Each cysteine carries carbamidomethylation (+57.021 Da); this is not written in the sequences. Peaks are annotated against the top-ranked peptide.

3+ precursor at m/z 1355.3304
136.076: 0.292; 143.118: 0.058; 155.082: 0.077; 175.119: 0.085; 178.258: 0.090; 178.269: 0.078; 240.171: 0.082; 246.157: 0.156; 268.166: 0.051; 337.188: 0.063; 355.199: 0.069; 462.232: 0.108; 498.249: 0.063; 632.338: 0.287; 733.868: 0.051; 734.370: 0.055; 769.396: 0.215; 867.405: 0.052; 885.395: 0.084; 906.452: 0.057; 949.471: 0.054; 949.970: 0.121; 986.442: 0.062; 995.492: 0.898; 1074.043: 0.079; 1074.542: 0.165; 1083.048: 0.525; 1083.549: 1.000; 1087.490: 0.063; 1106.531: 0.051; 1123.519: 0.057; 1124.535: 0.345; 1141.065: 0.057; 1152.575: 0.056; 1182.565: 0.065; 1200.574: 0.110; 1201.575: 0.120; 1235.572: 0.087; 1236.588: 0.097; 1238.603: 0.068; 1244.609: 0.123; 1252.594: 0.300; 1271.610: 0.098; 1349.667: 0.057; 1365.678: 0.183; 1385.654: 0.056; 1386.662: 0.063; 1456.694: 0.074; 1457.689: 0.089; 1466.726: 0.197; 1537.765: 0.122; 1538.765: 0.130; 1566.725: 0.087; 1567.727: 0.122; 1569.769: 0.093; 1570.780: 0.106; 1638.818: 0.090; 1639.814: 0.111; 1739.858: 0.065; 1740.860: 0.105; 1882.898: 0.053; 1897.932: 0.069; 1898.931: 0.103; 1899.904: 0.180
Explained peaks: 175.119 [y1 +R], 246.157 [y2 +A], 462.232 [y4 +SE], 632.338 [y6 +GL], 769.396 [y7 +H], 995.492 [y9 +PE], 498.249 [y9^2+], 1124.535 [y10 +E], 1252.594 [y11 +Q], 1365.678 [y12 +L], 1466.726 [y13 +T], 733.868 [y13^2+], 1537.765 [y14 +A], 1638.818 [y15 +T], 1739.858 [y16 +T], 1897.932 [y18 +SA], 949.471 [y18^2+], 1083.048 [y21^2+ +PGI], 885.395 [b8], 986.442 [b9 +T], 1087.490 [b10 +T], 1200.574 [b11 +I], 1271.610 [b12 +A], 1385.654 [b13 +N], 1456.694 [b14 +A], 1569.769 [b15 +L], 1899.904 [b18 +NTD], 1106.531 [y10-H2O], 1235.572 [y11-NH3], 1074.043 [y21-H2O^2+], 1074.542 [y21-NH3^2+], 1182.565 [b11-H2O], 143.118 [a2], 155.082 [internal PG], 268.166 [internal PGI], 355.199 [internal PGIS], 136.076 [immonium Y], 734.370 [y13^2+ iso1], 949.970 [y18^2+ iso1], 1083.549 [y21^2+ iso1], 1201.575 [b11 iso1], 1386.662 [b13 iso1], 1457.689 [b14 iso1], 1538.765 [y14 iso1], 1570.780 [b15 iso1], 1639.814 [y15 iso1], 1740.860 [y16 iso1], 1898.931 [y18 iso1]
Best match: GIYPEGMHTTIANALNTDPGISATTATLQEPEHGLSEAR
Assignment confidence: 98%
PTMs: none
Elemental formula: C173H275N49O62S
Share of listed intensity explained: 86%
Cleavages seen: 23 of 38
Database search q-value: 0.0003
Protein: Trehalosemaltose utilization protein (thuAch, Q2K566)
Protein positions: 22-60
Measured neutral mass: 4062.969 Da
Order not fixed by the main ion series: G1-H8, N16-D18, P19-I21, S22-A23, P31-E32, G34-L35, S36-E37

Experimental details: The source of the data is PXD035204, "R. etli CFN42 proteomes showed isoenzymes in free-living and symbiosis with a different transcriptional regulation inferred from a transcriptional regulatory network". Species sampled: Rhizobium etli CFN 42. Enzyme used for proteolysis: trypsin. These are HCD spectra acquired on LTQ.